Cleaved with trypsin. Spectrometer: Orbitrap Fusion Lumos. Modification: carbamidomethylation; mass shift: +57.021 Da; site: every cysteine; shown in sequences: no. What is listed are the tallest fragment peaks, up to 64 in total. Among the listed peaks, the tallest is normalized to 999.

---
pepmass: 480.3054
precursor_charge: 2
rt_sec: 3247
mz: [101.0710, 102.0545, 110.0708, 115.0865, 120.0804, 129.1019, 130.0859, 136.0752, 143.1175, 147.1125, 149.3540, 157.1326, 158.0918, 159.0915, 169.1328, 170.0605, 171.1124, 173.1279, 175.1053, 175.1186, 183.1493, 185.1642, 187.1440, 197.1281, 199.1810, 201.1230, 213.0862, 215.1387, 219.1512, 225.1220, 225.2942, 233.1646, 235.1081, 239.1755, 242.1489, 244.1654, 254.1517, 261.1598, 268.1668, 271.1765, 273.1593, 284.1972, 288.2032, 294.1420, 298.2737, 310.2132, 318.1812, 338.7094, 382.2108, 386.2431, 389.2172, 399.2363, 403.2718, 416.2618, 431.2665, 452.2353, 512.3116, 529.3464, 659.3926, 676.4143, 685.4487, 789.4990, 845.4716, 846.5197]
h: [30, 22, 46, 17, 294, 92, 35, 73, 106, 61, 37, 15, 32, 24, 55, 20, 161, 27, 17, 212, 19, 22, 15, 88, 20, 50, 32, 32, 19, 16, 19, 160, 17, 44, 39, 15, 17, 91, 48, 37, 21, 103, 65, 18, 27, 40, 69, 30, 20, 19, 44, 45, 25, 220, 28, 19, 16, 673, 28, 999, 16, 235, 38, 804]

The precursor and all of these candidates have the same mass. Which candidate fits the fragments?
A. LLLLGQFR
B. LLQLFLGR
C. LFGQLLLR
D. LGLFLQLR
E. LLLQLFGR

D fits best. Matched b and y ion counts: 2 for A, 2 for B, 5 for C, 11 for D and 2 for E.

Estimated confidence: 0.99
Explained peaks: Q immonium 101.0710; F immonium 120.0804; a2 143.1175; y1-NH3 158.0918; b2 171.1124; y1 175.1186; int LF-CO 233.1646; int LQ 242.1489; int LF 261.1598; y2-NH3 271.1765; b3 284.1972; y2 288.2032; int GLF 318.1812; y5 2+ 338.7094; int FLQ 389.2172; y3-NH3 399.2363; a4 403.2718; y3 416.2618; b4 431.2665; y4 529.3464; y5-NH3 659.3926; y5 676.4143; y6 789.4990; y7 846.5197